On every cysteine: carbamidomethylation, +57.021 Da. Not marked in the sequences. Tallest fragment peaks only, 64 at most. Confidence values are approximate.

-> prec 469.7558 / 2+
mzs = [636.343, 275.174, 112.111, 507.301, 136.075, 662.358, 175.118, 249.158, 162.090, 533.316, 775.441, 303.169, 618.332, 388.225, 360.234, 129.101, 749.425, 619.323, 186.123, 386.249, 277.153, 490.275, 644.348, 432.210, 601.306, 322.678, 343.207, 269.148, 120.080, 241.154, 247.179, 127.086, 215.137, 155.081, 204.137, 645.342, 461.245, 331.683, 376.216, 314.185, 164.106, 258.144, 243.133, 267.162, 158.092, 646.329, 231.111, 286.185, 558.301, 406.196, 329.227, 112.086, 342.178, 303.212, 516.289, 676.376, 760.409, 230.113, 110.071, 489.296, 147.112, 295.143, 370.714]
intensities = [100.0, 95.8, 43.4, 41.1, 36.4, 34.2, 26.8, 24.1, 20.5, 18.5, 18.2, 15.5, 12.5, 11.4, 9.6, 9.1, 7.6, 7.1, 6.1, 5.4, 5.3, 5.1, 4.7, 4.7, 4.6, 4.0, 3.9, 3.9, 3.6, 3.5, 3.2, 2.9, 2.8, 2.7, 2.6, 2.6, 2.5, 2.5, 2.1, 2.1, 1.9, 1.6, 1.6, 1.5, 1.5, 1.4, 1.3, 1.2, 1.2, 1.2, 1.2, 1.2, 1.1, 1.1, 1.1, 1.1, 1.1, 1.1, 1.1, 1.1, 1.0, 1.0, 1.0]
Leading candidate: not identified

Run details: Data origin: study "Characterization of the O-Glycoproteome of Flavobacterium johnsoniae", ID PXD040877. The origin of the sample is Flavobacterium johnsoniae UW101. Recorded for this sample: strain: UW101; material: soluble fraction; extract: SDS-PAGE gel bands, trypsin digest. Proteolytic enzyme: trypsin. The data come from Orbitrap Fusion Lumos.